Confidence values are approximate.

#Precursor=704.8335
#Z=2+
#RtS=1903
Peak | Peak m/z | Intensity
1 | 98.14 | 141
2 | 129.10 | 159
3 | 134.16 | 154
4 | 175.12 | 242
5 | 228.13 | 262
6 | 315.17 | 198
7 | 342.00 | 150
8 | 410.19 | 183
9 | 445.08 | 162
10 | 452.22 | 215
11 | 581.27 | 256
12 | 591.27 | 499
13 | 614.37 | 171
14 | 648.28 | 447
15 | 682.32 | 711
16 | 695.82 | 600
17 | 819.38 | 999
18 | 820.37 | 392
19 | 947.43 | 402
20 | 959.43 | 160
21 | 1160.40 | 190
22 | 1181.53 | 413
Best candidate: INSFQHTEYNR (0.99)
Mods: none
Elemental formula: C61H89N19O20
Intensity explained: 76%
Neutral mass: 1407.652 Da
Assigned peaks: y1 (175.12); b2 (228.13); b3 (315.17); y6++ (410.19); y3 (452.22); y4 (581.27); y9++ (591.27); y10++ (648.28); y5 (682.32); p-H2O++ (695.82); y6 (819.38); y7 (947.43); y9 (1181.53)

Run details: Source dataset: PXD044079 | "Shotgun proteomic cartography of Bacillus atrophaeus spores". The sample derives from Bacillus atrophaeus ATCC 9372. Experimental condition: strain: ATCC 9372; material: spores; extract: SDS-PAGE single band, trypsin digest. The proteins underwent trypsin digestion. The measurements were made on Q Exactive HF.